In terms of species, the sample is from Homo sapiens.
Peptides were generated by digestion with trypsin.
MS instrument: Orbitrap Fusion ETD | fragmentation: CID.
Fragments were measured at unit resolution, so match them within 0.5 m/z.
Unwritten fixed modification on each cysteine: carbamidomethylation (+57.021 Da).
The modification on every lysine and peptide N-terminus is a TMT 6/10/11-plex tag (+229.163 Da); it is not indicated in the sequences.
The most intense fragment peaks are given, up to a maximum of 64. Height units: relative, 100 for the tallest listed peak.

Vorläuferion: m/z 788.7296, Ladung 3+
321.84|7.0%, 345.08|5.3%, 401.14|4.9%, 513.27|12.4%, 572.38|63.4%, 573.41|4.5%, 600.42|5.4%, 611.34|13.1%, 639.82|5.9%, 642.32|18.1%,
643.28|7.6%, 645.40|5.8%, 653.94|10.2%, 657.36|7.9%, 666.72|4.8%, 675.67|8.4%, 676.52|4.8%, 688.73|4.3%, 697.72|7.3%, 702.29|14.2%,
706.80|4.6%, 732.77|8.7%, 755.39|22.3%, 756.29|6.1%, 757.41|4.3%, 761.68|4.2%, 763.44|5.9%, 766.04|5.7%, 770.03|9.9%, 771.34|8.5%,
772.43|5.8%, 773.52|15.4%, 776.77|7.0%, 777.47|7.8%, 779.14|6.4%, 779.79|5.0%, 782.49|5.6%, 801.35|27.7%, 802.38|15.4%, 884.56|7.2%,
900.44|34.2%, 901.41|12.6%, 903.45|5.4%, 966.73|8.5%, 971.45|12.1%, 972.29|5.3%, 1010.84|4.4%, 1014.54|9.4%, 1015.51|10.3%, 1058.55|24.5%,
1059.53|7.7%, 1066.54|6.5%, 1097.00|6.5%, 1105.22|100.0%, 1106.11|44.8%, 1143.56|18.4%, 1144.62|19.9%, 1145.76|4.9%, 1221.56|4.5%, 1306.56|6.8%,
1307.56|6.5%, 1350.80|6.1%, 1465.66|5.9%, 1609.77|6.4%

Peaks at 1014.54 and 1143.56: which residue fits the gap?
Observed difference: 129.02. Matching residue: glutamate (E). Residue mass: 129.04.

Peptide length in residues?
16 residues.

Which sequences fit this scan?
DNENVVNEYSSELEKH (99%)

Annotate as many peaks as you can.
321.84: y(3)++
345.08: b(1)
513.27: y(2)
572.38: b(8)++
611.34: y(8)++
642.32: y(3)
643.28: y(3) 13C
653.94: b(9)++
675.67: y(9)++
702.29: b(4)
732.77: y(10)++
755.39: y(4)
756.29: y(4) 13C
773.52: y(11)-H2O++
782.49: y(11)++
801.35: b(5)
802.38: b(5) 13C
884.56: y(5)
900.44: b(6)
901.41: b(6) 13C
971.45: y(6)
972.29: y(6) 13C
1014.54: b(7)
1058.55: y(7)
1059.53: y(7) 13C
1105.22: b(15)++
1143.56: b(8)
1221.56: y(8)
1306.56: b(9)
1307.56: b(9) 13C
1609.77: b(12)

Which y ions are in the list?
y2, y3, y4, y5, y6, y7, y8, y9, y10 and y11.

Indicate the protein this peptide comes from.
Fibrinogen beta chain (FGB, P02675), residues 164 to 179.